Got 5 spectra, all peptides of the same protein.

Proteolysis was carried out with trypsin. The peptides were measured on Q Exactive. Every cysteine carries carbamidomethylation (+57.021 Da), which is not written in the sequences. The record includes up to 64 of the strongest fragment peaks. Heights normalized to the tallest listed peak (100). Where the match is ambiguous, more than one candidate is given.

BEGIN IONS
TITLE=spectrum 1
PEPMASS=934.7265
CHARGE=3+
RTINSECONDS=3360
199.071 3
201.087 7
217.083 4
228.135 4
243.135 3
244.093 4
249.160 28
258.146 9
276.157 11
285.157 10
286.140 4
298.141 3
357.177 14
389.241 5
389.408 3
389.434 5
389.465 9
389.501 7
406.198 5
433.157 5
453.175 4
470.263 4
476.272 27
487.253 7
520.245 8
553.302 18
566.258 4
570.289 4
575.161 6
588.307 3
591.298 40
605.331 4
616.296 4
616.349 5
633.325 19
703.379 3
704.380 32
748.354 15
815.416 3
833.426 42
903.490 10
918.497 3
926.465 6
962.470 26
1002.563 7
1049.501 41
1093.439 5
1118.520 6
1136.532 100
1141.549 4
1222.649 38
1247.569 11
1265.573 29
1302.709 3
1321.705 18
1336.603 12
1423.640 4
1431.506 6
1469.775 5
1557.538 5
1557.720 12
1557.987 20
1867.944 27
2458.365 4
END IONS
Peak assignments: 199.071 -> int ES-H2O, 201.087 -> int AE, 217.083 -> int ES, 228.135 -> int NL, 243.135 -> int LE, 244.093 -> int EN, 249.160 -> a2, 258.146 -> y2-H2O, 276.157 -> y2, 357.177 -> int LEN, 389.241 -> y3, 406.198 -> b3, 433.157 -> int ESSE, 470.263 -> int LENL, 476.272 -> y4, 520.245 -> b4, 591.298 -> y5, 605.331 -> a5, 616.296 -> b5-NH3, 633.325 -> b5, 704.380 -> y6, 748.354 -> b6, 815.416 -> y7-H2O, 833.426 -> y7, 962.470 -> y8, 1049.501 -> y9, 1093.439 -> b9, 1118.520 -> y10-H2O, 1136.532 -> y10, 1247.569 -> y11-H2O, 1265.573 -> y11, 1336.603 -> y12, 1423.640 -> y13
Sequence: YLENLDDDDNDGSAESSEEIDSLEK
Assignment confidence: confident
Apparently also in the isolation window: TAINFVGYVSENALNKK/2 at m/z 934.50, with 703.379 -> b7, 903.490 -> y8, 1002.563 -> y9, 1222.649 -> y11, 1321.705 -> y12

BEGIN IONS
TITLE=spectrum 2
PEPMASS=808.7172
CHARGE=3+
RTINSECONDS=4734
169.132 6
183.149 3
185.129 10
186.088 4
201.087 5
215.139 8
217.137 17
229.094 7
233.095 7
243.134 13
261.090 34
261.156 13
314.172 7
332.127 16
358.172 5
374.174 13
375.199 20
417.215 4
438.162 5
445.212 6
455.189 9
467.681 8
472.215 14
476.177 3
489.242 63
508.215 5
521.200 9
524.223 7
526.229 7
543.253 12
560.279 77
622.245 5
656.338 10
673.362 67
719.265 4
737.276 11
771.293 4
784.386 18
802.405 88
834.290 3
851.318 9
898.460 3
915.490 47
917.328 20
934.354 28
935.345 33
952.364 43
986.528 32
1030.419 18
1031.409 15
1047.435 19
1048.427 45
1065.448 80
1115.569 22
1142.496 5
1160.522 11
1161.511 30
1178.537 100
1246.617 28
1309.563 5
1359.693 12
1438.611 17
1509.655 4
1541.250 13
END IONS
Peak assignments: 185.129 -> int AI, 186.088 -> int NA, 201.087 -> int EA, 215.139 -> int TI, 229.094 -> int NN, 233.095 -> int ME-CO, 243.134 -> int IE, 261.090 -> int ME, 261.156 -> y2, 314.172 -> int EAI, 332.127 -> int MEA, 358.172 -> y3-NH3, 374.174 -> int IME, 375.199 -> y3, 445.212 -> int IMEA, 472.215 -> y4-NH3, 489.242 -> y4, 521.200 -> b5, 543.253 -> y5-NH3, 560.279 -> y5, 622.245 -> b6, 656.338 -> y6-NH3, 673.362 -> y6, 719.265 -> b7-H2O, 737.276 -> b7, 802.405 -> y7, 834.290 -> b8-NH3, 851.318 -> b8, 898.460 -> y8-NH3, 915.490 -> y8, 934.354 -> b9-H2O, 935.345 -> b9-NH3, 952.364 -> b9, 986.528 -> y9, 1047.435 -> b10-H2O, 1048.427 -> b10-NH3, 1065.448 -> b10, 1115.569 -> y10, 1160.522 -> b11-H2O, 1161.511 -> b11-NH3, 1178.537 -> b11, 1246.617 -> y11, 1309.563 -> b12, 1359.693 -> y12, 1438.611 -> b13, 1509.655 -> b14
Sequence: YGDNATDNTIIMEAIELANNNK
Assignment confidence: confident

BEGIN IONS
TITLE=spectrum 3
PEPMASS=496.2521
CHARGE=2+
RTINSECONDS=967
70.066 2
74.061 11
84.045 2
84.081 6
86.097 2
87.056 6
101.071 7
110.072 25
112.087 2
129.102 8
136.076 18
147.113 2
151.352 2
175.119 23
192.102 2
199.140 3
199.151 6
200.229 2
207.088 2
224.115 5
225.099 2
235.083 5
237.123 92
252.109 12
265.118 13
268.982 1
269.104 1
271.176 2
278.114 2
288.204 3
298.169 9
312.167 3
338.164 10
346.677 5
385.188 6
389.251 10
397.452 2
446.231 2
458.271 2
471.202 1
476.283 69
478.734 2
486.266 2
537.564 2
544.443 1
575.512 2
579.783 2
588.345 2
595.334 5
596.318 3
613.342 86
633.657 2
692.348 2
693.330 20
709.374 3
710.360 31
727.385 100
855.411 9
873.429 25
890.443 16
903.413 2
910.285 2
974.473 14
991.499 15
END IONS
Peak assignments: 74.061 -> a1, 86.097 -> L/I immonium, 87.056 -> N immonium, 110.072 -> H immonium, 112.087 -> R-NH3 immonium, 136.076 -> Y immonium, 175.119 -> y1, 207.088 -> int HS-H2O, 224.115 -> int NH-CO, 225.099 -> int HS, 237.123 -> a2, 252.109 -> int NH, 265.118 -> b2, 271.176 -> y2-NH3, 278.114 -> int YN, 288.204 -> y2, 298.169 -> y5-H2O 2+, 389.251 -> y3, 458.271 -> y4-H2O, 476.283 -> y4, 595.334 -> y5-H2O, 596.318 -> y5-NH3, 613.342 -> y5, 709.374 -> y6-H2O, 710.360 -> y6-NH3, 727.385 -> y6, 873.429 -> y7-NH3, 890.443 -> y7, 991.499 -> precursor
Sequence: TYNHSTLR
Assignment confidence: confident

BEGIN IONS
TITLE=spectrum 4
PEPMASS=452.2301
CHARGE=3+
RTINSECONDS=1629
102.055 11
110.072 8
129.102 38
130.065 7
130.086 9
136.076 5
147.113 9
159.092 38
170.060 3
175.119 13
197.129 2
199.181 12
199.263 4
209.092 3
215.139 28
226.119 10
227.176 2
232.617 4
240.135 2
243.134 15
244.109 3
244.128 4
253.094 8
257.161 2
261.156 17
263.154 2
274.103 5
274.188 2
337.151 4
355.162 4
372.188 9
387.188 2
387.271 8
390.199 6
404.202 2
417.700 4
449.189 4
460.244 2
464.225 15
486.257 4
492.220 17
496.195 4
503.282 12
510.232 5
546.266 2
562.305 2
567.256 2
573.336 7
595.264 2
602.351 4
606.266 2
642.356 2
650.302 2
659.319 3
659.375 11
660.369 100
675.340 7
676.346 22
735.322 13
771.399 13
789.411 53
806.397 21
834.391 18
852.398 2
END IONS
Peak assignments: 102.055 -> a1, 110.072 -> H immonium, 129.102 -> y1-H2O, 130.086 -> y1-NH3, 147.113 -> y1, 159.092 -> W immonium, 240.135 -> b2-H2O, 244.128 -> y2-NH3, 261.156 -> y2, 355.162 -> b3-H2O, 372.188 -> y3-H2O, 390.199 -> y3, 417.700 -> b7-H2O 2+, 486.257 -> y4-NH3, 492.220 -> b4-H2O, 496.195 -> int DHWG, 503.282 -> y4, 510.232 -> b4, 602.351 -> y5, 659.375 -> y6, 735.322 -> b6-H2O, 834.391 -> b7-H2O, 852.398 -> b7
Sequence: EKDHWGVIENK
Assignment confidence: confident
Apparently also in the isolation window: IESGEIVR/2 at m/z 451.75, with 175.119 -> y1, 243.134 -> b2, 274.188 -> y2, 387.188 -> b4, 387.271 -> y3, 573.336 -> y5, 660.369 -> y6, 789.411 -> y7

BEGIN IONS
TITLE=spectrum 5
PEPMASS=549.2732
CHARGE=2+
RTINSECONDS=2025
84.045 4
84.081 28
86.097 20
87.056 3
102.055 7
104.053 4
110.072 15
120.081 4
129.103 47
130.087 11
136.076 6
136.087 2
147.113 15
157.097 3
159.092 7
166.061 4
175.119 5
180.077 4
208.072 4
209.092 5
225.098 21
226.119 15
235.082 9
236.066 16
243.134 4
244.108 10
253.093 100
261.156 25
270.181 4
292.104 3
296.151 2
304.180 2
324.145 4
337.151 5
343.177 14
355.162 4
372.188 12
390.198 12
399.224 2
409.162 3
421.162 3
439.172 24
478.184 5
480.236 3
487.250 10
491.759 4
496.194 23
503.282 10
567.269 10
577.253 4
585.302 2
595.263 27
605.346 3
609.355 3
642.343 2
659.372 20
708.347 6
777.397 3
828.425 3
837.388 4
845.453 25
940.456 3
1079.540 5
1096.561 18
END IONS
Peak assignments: 84.045 -> E-H2O immonium, 84.081 -> K-NH3 immonium, 86.097 -> L/I immonium, 87.056 -> N immonium, 102.055 -> E immonium, 110.072 -> H immonium, 129.103 -> y1-H2O, 130.087 -> y1-NH3, 147.113 -> y1, 157.097 -> int GV, 159.092 -> W immonium, 225.098 -> a2, 235.082 -> b2-H2O, 243.134 -> int IE, 244.108 -> int WG, 253.093 -> b2, 261.156 -> y2, 270.181 -> int GVI, 296.151 -> int HW-CO, 324.145 -> int HW, 343.177 -> int WGV, 372.188 -> y3-H2O, 390.198 -> y3, 399.224 -> int GVIE, 421.162 -> b3-H2O, 439.172 -> b3, 478.184 -> b4-H2O, 480.236 -> int HWGV, 491.759 -> y8 2+, 496.194 -> b4, 503.282 -> y4, 567.269 -> a5, 577.253 -> b5-H2O, 595.263 -> b5, 642.343 -> y6-NH3, 659.372 -> y6, 708.347 -> b6, 828.425 -> y7-NH3, 837.388 -> b7, 845.453 -> y7
Sequence: DHWGVIENK
Assignment confidence: confident

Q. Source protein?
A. NYN domain-containing protein (FUT82_03675, A0A0B7GZI4, Treponema phagedenis).

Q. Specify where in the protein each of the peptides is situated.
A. YGDNATDNTIIMEAIELANNNK (66-87), YLENLDDDDNDGSAESSEEIDSLEK (136-160), TYNHSTLR (197-204), EKDHWGVIENK (249-259), DHWGVIENK (251-259).

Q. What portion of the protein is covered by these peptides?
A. 20% coverage, from 66 of 323 residues.